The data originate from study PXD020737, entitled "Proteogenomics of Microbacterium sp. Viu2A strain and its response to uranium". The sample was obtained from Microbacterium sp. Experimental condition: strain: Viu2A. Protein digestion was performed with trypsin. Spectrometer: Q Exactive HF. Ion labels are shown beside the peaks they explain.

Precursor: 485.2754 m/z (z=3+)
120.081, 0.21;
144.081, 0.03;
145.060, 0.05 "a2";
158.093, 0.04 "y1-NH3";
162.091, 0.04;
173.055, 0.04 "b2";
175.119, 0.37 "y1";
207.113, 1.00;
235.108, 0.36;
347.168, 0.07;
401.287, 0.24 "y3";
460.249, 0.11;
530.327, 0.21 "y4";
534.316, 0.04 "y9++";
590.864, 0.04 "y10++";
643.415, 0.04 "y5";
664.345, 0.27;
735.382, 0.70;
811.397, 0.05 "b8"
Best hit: DGTLRGPNLELLR - 75%; alternatively DGTLRGPNIELLR - 25%
The I/L forms fit the peaks equally well.